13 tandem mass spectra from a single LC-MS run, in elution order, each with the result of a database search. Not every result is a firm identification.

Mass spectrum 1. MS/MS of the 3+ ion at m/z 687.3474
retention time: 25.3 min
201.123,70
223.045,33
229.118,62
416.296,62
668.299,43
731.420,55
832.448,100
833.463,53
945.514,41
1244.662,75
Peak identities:
| m/z | ion |
|---|---|
| 945.514 | y(8) |
| 1244.662 | y(11) |
| 201.123 | b(2) |
Candidate: ISSAFM(+15.99)YDAIRGQNLVMK
How sure: 55%
Competing matches: VETNGASGVGNQLTAEDIRK with an M+1 precursor (confidence 10%)
Different peptides fit this precursor.

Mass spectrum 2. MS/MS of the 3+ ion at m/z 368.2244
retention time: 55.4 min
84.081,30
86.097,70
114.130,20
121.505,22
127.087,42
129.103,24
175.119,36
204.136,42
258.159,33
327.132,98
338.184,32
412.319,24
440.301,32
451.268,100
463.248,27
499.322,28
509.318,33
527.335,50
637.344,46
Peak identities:
| m/z | ion |
|---|---|
| 204.136 | y(2) |
| 463.248 | y(5) |
| 440.301 | b(4) |
| 527.335 | b(5) |
| 129.103 | y(1)-H2O |
| 127.087 | b(2)-NH3++ |
| 509.318 | b(5)-H2O |
| 84.081 | imm K-NH3 |
| 86.097 | imm L/I |
Candidate: RLGLSLTGTGK
How sure: 90%
Competing matches: none found

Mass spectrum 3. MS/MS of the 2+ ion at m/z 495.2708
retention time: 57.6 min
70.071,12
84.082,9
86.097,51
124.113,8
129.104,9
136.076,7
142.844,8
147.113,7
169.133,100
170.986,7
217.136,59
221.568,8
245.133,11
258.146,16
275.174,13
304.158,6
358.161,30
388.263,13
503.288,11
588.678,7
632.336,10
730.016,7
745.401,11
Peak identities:
| m/z | ion |
|---|---|
| 147.113 | y(1) |
| 275.174 | y(2) |
| 388.263 | y(3) |
| 503.288 | y(4) |
| 632.336 | y(5) |
| 745.401 | y(6) |
| 245.133 | b(2) |
| 129.104 | y(1)-H2O |
| 258.146 | y(2)-NH3 |
| 217.136 | a(2) |
| 358.161 | internal-IED |
| 84.082 | imm K-NH3 |
| 86.097 | imm L/I |
Candidate: LMIEDIQK
How sure: 99%
Competing matches: none found

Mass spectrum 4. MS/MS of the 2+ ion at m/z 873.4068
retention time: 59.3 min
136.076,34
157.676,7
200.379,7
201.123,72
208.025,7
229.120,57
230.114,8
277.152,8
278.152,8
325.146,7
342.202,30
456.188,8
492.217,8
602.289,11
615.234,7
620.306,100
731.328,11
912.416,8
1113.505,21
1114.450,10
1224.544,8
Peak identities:
| m/z | ion |
|---|---|
| 278.152 | y(2) |
| 620.306 | y(6) |
| 912.416 | y(8) |
| 1113.505 | y(10) |
| 229.120 | b(2) |
| 342.202 | b(3) |
| 602.289 | y(6)-H2O |
| 731.328 | y(7)-H2O |
| 1224.544 | y(11)-NH3 |
| 201.123 | a(2) |
| 136.076 | imm Y |
Candidate: DILYQSNYEPGSTMK
How sure: 90%
Competing matches: none found

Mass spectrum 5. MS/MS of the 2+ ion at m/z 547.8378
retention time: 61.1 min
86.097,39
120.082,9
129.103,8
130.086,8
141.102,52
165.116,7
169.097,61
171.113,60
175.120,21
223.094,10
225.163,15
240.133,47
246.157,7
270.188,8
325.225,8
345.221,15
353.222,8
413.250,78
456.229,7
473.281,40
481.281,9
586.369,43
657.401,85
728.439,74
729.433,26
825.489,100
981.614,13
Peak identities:
| m/z | ion |
|---|---|
| 175.120 | y(1) |
| 246.157 | y(2) |
| 345.221 | y(3) |
| 473.281 | y(4) |
| 586.369 | y(5) |
| 657.401 | y(6) |
| 728.439 | y(7) |
| 825.489 | y(8) |
| 413.250 | y(8)++ |
| 171.113 | b(2) |
| 141.102 | internal-PA-CO |
| 169.097 | internal-PA |
| 240.133 | internal-PAA |
| 86.097 | imm L/I |
Candidate: IGVPAAIQVAR
How sure: 99%
Competing matches: none found

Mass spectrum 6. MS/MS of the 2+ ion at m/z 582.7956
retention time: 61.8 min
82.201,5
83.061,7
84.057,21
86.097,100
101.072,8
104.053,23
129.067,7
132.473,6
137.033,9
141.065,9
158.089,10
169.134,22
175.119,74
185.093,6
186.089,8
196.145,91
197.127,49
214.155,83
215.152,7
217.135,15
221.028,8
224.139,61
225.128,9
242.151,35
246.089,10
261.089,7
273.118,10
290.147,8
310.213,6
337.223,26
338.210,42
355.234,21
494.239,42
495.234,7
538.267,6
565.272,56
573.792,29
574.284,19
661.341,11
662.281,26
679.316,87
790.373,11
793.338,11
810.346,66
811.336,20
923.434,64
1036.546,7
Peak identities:
| m/z | ion |
|---|---|
| 175.119 | y(1) |
| 290.147 | y(2) |
| 494.239 | y(4) |
| 565.272 | y(5) |
| 679.316 | y(6) |
| 810.346 | y(7) |
| 923.434 | y(8) |
| 242.151 | b(2) |
| 355.234 | b(3) |
| 158.089 | y(1)-NH3 |
| 273.118 | y(2)-NH3 |
| 662.281 | y(6)-NH3 |
| 793.338 | y(7)-NH3 |
| 224.139 | b(2)-H2O |
| 225.128 | b(2)-NH3 |
| 337.223 | b(3)-H2O |
| 338.210 | b(3)-NH3 |
| 101.072 | a(1) |
| 214.155 | a(2) |
| 573.792 | prec-H2O++ |
| 574.284 | prec-NH3++ |
| 129.067 | internal-AG |
| 246.089 | internal-MN |
| 86.097 | imm L/I |
| 104.053 | imm M |
Candidate: QLLMNAGFDR
How sure: 99%
Competing matches: none found

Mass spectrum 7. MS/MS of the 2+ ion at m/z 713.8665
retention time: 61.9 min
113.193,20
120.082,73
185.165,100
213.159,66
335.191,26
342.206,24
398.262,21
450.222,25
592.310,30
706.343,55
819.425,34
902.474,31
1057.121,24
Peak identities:
| m/z | ion |
|---|---|
| 335.191 | y(3) |
| 450.222 | y(4) |
| 706.343 | y(7) |
| 819.425 | y(8) |
| 213.159 | b(2) |
| 185.165 | a(2) |
| 120.082 | imm F |
Candidate: VLFTM(+15.99)INAADTSK
How sure: 90%
Competing matches: none found

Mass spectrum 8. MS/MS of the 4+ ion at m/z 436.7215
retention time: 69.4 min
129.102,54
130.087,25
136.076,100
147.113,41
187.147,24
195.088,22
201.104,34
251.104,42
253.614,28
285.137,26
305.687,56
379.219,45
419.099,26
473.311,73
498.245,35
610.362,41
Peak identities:
| m/z | ion |
|---|---|
| 147.113 | y(1) |
| 473.311 | y(5) |
| 610.362 | y(6) |
| 305.687 | y(6)++ |
| 379.219 | y(7)++ |
| 129.102 | y(1)-H2O |
| 130.087 | y(1)-NH3 |
| 195.088 | internal-HG |
| 285.137 | internal-FH |
| 136.076 | imm Y |
Candidate: NAMHGVDYVFHAAALK
How sure: 90%
Competing matches: none found

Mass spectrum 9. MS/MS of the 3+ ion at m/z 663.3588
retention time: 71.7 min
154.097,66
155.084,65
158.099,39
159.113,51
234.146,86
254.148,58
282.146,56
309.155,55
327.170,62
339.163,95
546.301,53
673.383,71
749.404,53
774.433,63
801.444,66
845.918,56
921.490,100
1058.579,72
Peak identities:
| m/z | ion |
|---|---|
| 234.146 | y(2) |
| 673.383 | y(6) |
| 774.433 | y(7) |
| 921.490 | y(8) |
| 1058.579 | y(9) |
| 282.146 | b(3)-NH3 |
| 339.163 | b(4)-NH3 |
Candidate: QAVGVLAQYHFTPTQLSK
How sure: 90%
Competing matches: none found

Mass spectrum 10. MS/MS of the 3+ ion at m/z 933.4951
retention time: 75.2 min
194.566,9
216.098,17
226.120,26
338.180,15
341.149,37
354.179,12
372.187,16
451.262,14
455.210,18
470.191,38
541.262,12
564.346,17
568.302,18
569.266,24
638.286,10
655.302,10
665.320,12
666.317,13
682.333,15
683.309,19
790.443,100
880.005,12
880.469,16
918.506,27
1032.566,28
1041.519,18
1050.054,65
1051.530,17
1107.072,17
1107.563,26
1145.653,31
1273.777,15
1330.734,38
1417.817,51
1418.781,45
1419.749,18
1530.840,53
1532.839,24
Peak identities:
| m/z | ion |
|---|---|
| 338.180 | y(2) |
| 451.262 | y(3) |
| 564.346 | y(4) |
| 790.443 | y(6) |
| 1032.566 | y(8) |
| 1145.653 | y(9) |
| 1330.734 | y(11) |
| 1530.840 | y(13) |
| 880.005 | y(15)++ |
| 1050.054 | y(18)++ |
| 1107.072 | y(19)++ |
| 372.187 | b(4) |
| 1041.519 | y(18)-NH3++ |
| 354.179 | b(4)-H2O |
| 568.302 | b(6)-H2O |
| 682.333 | b(7)-H2O |
Candidate: TGVNTLNPQDEVLSGQLNKPELLYR
How sure: 99%
Competing matches: none found

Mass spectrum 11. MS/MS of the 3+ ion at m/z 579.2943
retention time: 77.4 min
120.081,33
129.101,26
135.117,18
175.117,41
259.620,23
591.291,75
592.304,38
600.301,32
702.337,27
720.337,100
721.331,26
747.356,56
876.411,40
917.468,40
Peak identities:
| m/z | ion |
|---|---|
| 175.117 | y(1) |
| 591.291 | y(5) |
| 720.337 | y(6) |
| 876.411 | y(8) |
| 600.301 | b(6) |
| 747.356 | b(7) |
| 917.468 | b(9) |
| 702.337 | y(6)-H2O |
| 120.081 | imm F |
Candidate: KADLGDFLGVEGEVMR
How sure: 90%
Competing matches: none found

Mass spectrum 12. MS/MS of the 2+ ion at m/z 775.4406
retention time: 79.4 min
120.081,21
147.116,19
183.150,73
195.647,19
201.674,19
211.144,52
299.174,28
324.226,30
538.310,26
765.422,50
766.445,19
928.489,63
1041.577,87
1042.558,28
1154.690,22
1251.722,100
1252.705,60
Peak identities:
| m/z | ion |
|---|---|
| 765.422 | y(6) |
| 928.489 | y(7) |
| 1041.577 | y(8) |
| 1251.722 | y(10) |
| 299.174 | b(3) |
| 766.445 | prec-H2O++ |
| 183.150 | internal-PI-CO |
| 211.144 | internal-PI |
Candidate: IGQPILYINSLYR
How sure: 90%
Competing matches: none found

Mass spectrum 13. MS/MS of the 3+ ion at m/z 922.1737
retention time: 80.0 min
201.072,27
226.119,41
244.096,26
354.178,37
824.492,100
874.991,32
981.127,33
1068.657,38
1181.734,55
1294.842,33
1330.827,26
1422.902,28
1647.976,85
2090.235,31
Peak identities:
| m/z | ion |
|---|---|
| 1068.657 | y(10) |
| 1181.734 | y(11) |
| 1294.842 | y(12) |
| 1422.902 | y(13) |
| 1647.976 | y(15) |
| 824.492 | y(15)++ |
| 2090.235 | y(19) |
| 201.072 | b(2)-H2O |
| 226.119 | internal-PQ |
| 354.178 | internal-PQQ |
Candidate: MSVQDNEVLTPQQIINIRPVTAAVK
How sure: 90%
Competing matches: none found

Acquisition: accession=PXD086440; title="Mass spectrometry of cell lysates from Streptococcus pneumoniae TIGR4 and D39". Species in the dataset: Streptococcus pneumoniae TIGR4 and Streptococcus pneumoniae D39. Conditions of this sample: strain: TIGR4; genotype: wild type; material: cell lysate; extract: size-exclusion fractions 4-5, >10 kDa, SDS-PAGE band. The proteins underwent trypsin digestion. Spectra were acquired on Q Exactive HF.